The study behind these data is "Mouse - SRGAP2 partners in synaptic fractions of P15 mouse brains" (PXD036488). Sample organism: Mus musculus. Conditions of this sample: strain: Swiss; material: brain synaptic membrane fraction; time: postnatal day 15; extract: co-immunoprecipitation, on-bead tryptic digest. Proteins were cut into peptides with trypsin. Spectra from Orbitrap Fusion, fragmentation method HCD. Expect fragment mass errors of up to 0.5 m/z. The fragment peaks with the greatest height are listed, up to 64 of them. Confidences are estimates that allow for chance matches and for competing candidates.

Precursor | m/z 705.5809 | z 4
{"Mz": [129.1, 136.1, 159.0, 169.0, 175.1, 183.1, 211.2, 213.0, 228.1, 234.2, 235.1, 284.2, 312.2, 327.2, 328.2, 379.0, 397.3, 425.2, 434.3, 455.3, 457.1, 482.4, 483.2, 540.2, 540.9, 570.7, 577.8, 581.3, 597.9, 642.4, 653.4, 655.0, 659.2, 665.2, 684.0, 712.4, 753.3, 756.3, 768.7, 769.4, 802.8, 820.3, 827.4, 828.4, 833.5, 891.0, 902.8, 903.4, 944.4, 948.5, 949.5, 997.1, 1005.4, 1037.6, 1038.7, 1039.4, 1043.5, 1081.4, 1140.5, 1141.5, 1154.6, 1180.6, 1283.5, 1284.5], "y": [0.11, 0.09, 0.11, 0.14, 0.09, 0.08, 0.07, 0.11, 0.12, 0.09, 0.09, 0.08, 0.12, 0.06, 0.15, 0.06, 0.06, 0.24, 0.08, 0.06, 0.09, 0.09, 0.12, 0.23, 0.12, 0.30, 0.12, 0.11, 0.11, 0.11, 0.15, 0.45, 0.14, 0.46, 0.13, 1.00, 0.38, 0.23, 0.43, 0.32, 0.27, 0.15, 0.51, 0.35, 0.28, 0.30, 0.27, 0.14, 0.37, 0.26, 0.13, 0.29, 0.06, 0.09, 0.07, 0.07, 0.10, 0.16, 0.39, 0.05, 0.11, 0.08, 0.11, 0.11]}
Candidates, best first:
- INARWDAPDDELDNDNSSARLFER	99%
Chemical formula: C118H179N37O44 | Intensity explained: 53% | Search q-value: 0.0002 | From protein: Spectrin beta chain, erythrocytic (Sptb, P15508) | Protein's organism: Mus musculus | Residues the ladder does not order: I1-N2, A3-R4, W5-D6, P8-D9, S17-E23
What each peak is: 175.1 y1 | 483.2 y8 2+ | 540.2 y9 2+ | 597.9 y10 2+ | 655.0 y11 2+ | 712.4 y12 2+ | 768.7 y13 2+ | 833.5 y14 2+ | 891.0 y15 2+ | 997.1 y17 2+ | 665.2 y17 3+ | 228.1 b2 | 455.3 b4 | 379.0 b6 2+ | 827.4 b7 | 1039.4 b9 | 1154.6 b10 | 577.8 b10 2+ | 1283.5 b11 | 642.4 b11 2+ | 434.3 y3-NH3 | 211.2 b2-NH3 | 756.3 b6 or b13 2+ | 948.5 y16 2+ or y8-NH3 | 159.0 imm W | 828.4 b7 13C | 1284.5 b11 13C